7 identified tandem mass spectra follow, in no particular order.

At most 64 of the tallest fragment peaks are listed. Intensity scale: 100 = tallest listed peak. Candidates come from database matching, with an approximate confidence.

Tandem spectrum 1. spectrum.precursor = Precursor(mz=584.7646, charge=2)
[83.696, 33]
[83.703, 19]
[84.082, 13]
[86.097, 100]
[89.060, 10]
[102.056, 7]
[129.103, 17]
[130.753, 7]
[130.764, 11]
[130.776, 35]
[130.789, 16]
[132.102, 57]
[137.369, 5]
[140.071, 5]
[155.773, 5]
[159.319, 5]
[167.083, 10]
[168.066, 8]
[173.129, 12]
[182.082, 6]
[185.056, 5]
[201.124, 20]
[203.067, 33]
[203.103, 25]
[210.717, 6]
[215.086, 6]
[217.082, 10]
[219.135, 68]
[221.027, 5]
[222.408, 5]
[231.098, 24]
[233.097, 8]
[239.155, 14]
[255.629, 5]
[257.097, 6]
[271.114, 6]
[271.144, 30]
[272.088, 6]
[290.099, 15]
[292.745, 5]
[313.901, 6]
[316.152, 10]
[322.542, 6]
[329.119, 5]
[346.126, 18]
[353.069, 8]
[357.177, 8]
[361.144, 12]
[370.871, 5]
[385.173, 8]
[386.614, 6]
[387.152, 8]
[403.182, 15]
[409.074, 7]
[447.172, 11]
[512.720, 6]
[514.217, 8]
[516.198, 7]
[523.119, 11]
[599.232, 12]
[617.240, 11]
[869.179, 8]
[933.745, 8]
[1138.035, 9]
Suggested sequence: TEDTSTLSDSL (0.99)
Taxon: Homo sapiens
Ion assignments: 132.102: y1 | 219.135: y2 | 231.098: b2 | 346.126: b3 | 447.172: b4 | 201.124: y2-H2O | 316.152: y3-H2O | 403.182: y4-H2O | 516.198: b5-H2O | 617.240: b6-H2O | 203.103: a2 | 185.056: internal SD-H2O | 203.067: internal SD | 217.082: internal DT | 272.088: internal SDS-H2O | 290.099: internal SDS | 86.097: imm L/I | 102.056: imm E

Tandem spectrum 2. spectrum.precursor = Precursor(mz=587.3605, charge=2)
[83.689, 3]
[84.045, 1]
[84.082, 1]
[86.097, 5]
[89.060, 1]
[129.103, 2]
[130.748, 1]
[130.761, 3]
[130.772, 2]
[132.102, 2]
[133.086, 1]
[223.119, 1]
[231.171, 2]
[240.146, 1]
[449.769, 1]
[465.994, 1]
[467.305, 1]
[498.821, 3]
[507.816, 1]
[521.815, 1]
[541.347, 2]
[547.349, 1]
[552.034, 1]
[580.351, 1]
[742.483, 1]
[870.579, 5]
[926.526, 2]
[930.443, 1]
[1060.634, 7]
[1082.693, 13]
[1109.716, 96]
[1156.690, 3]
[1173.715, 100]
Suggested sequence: M[Oxidation]RKIREIVL (0.90)
Taxon: Homo sapiens
Ion assignments: 132.102: y1 | 231.171: y2 | 742.483: y6 | 870.579: y7 | 521.815: b8 2+ | 240.146: b2-CH4SO | 926.526: b7-NH3 | 1173.715: parent | 84.045: imm E-H2O | 84.082: imm K-NH3 | 86.097: imm L/I

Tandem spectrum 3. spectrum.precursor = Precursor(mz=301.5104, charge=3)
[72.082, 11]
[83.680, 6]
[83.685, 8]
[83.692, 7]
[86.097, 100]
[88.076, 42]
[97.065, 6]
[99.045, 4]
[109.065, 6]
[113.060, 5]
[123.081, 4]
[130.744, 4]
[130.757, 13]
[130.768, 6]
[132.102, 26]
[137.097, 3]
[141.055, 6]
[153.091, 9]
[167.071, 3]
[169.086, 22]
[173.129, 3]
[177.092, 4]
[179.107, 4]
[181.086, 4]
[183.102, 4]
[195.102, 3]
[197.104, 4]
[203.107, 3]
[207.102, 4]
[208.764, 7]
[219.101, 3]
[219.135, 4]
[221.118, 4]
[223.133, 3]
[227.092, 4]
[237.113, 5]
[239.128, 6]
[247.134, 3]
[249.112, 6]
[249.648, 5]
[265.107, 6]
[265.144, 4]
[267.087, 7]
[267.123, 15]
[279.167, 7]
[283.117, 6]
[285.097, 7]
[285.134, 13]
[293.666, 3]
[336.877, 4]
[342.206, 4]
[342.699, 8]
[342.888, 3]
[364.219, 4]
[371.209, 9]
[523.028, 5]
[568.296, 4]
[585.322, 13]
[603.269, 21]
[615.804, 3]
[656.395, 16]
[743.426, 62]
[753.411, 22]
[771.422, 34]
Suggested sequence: GRAGRSVSL (0.98)
Taxon: Homo sapiens
Ion assignments: 132.102: y1 | 219.135: y2 | 249.648: b5 2+ | 585.322: b6 | 342.699: b7 2+ | 771.422: b8 | 197.104: b2-NH3 | 568.296: b6-NH3 | 753.411: b8-H2O | 743.426: a8 | 72.082: imm V | 86.097: imm L/I

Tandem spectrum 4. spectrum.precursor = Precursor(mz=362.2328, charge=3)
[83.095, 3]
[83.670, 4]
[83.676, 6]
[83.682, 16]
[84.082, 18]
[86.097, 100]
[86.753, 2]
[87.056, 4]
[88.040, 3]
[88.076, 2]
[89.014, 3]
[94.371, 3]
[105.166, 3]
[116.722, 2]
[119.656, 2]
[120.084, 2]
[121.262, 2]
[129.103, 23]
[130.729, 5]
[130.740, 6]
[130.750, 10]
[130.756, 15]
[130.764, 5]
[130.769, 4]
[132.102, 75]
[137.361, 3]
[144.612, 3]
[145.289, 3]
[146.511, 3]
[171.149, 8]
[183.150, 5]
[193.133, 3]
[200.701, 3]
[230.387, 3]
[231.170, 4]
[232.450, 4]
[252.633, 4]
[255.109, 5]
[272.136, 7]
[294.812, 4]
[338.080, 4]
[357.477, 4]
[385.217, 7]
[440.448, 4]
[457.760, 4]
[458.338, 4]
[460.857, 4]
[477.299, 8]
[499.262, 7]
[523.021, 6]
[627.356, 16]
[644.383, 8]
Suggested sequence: DRLNKKVVL (0.99)
Taxon: Homo sapiens
Ion assignments: 132.102: y1 | 231.170: y2 | 458.338: y4 | 272.136: b2 | 385.217: b3 | 499.262: b4 | 627.356: b5 | 477.299: b8 2+ | 255.109: b2-NH3 | 88.040: a1 | 84.082: imm K-NH3 | 86.097: imm L/I | 87.056: imm N

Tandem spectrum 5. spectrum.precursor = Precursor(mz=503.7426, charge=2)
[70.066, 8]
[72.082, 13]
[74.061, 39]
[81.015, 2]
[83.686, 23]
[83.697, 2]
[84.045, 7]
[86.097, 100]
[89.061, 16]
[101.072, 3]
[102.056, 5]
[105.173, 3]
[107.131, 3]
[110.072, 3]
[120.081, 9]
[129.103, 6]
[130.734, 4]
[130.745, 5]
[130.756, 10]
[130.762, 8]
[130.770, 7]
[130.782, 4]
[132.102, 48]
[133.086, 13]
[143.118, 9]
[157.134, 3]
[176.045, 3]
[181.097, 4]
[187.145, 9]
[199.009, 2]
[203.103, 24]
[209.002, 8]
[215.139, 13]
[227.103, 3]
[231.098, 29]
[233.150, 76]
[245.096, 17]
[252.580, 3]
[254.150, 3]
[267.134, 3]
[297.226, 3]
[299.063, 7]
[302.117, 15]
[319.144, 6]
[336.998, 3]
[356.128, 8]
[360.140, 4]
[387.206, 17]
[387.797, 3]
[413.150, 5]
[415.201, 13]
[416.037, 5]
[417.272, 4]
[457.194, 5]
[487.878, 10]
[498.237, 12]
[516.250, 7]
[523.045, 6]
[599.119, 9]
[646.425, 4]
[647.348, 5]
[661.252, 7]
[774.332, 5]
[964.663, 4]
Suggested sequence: TEEPM[Oxidation]GITL (0.99)
Taxon: Homo sapiens
Ion assignments: 132.102: y1 | 233.150: y2 | 647.348: y6 | 231.098: b2 | 360.140: b3 | 457.194: b4 | 661.252: b6 | 774.332: b7 | 215.139: y2-H2O | 74.061: a1 | 203.103: a2 | 227.103: internal EP | 245.096: internal PM[Oxidation] | 302.117: internal PM[Oxidation]G | 415.201: internal PM[Oxidation]GI | 516.250: internal PM[Oxidation]GIT | 70.066: imm P | 84.045: imm E-H2O | 86.097: imm L/I | 102.056: imm E

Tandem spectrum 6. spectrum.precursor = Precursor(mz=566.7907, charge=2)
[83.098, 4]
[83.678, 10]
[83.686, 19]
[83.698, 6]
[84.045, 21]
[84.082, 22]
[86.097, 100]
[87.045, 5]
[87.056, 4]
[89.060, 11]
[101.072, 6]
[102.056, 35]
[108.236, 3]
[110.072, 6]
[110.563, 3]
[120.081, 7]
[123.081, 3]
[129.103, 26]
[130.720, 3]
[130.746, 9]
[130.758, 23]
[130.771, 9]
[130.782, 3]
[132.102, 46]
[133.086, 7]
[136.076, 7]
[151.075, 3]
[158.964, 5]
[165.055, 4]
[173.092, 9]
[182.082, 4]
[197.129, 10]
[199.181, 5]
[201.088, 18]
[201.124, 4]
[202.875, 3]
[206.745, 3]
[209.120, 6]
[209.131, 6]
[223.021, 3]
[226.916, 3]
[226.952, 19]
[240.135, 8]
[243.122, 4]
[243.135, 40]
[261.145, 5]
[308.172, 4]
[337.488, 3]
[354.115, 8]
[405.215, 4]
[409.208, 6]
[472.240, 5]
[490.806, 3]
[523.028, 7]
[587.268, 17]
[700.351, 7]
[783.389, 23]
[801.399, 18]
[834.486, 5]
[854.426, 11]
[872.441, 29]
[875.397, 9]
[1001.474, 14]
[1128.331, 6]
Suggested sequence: KEVDDLTAEL (0.99)
Taxon: Homo sapiens
Ion assignments: 132.102: y1 | 261.145: y2 | 472.240: b4 | 587.268: b5 | 700.351: b6 | 801.399: b7 | 872.441: b8 | 1001.474: b9 | 243.135: y2-H2O | 240.135: b2-H2O | 783.389: b7-H2O | 854.426: b8-H2O | 173.092: internal TA | 201.088: internal AE | 84.045: imm E-H2O | 84.082: imm K-NH3 | 86.097: imm L/I | 102.056: imm E

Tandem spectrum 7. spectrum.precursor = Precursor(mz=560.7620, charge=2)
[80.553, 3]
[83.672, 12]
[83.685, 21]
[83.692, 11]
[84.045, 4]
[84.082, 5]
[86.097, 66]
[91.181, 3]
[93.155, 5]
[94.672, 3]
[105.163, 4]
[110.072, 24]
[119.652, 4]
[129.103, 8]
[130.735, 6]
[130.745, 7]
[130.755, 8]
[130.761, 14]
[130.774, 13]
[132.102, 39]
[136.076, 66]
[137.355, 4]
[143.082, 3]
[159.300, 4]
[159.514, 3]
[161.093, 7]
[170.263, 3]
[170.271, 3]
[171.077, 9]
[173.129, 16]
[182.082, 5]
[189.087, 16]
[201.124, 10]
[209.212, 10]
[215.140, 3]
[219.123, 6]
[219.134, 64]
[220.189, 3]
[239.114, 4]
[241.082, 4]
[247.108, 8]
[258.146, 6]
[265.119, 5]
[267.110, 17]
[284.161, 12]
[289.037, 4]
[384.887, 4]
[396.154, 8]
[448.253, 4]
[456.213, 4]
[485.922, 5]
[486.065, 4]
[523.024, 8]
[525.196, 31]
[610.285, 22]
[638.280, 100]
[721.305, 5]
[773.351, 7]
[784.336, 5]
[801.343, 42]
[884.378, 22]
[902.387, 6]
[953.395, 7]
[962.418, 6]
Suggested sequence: HEEEIYTSL (0.99)
Taxon: Homo sapiens
Ion assignments: 132.102: y1 | 219.134: y2 | 267.110: b2 | 396.154: b3 | 525.196: b4 | 638.280: b5 | 801.343: b6 | 902.387: b7 | 201.124: y2-H2O | 884.378: b7-H2O | 239.114: a2 | 610.285: a5 | 773.351: a6 | 161.093: internal TS-CO | 171.077: internal TS-H2O | 189.087: internal TS | 247.108: internal YT-H2O | 265.119: internal YT | 84.045: imm E-H2O | 86.097: imm L/I | 110.072: imm H | 136.076: imm Y

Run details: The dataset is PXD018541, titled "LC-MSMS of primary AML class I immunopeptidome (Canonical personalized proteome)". Taxonomy: Homo sapiens. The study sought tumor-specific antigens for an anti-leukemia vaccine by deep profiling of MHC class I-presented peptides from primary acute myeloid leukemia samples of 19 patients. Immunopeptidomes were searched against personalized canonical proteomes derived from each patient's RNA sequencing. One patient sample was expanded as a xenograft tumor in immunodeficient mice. These are peptides measured without any protease digest. The instrument used was Q Exactive HF.